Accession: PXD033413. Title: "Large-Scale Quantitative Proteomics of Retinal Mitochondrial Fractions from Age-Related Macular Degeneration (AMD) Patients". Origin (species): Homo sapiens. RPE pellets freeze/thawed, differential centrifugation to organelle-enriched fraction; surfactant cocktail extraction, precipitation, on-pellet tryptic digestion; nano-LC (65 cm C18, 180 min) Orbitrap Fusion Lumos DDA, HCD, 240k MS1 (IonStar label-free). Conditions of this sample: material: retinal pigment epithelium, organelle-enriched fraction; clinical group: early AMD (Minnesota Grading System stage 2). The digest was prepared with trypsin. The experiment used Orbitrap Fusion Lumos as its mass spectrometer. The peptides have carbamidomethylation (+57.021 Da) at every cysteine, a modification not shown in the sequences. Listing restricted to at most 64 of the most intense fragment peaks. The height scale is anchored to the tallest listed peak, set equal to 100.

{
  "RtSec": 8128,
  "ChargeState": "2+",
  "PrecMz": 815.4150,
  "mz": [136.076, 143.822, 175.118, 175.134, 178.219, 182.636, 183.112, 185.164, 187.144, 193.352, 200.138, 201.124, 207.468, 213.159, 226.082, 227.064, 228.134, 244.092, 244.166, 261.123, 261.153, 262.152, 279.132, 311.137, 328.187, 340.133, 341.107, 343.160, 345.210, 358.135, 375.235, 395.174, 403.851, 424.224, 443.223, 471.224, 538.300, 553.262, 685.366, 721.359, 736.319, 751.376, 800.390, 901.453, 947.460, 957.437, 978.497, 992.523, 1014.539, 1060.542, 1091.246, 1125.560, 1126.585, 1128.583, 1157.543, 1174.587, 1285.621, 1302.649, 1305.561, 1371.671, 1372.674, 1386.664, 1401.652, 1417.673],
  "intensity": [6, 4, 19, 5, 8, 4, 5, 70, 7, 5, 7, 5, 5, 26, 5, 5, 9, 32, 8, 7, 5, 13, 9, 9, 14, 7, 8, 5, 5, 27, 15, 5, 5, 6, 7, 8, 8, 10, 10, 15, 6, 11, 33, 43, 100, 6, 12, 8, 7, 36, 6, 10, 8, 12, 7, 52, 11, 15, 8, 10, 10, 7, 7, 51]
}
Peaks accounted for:
136.076: Imm-Y
175.118: y1
183.112: internal-LS-18
185.164: a2
200.138: internal-NI-28
201.124: internal-LS
213.159: b2
228.134: internal-NI
244.092: internal-DQ
262.152: y2
311.137: internal-FY
328.187: b3
343.160: internal-VDQ
358.135: internal-DQN
375.235: y3
424.224: internal-FYL
538.300: y4
553.262: b5-17
685.366: y5
800.390: y6
947.460: y7
1060.542: y8
1157.543: y9-17
1174.587: y9
1285.621: y10-17
1302.649: y10
1417.673: y11
Top candidate: LVDQNIFS(fo)FYLSR [good]
Modifications: formylation on S8; Elemental formula: C76H112N18O22; Precursor error: -2.7 ppm; Bond coverage: 11 of 12; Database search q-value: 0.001; Source protein: Cathepsin D (CTSD, P07339); Species: Homo sapiens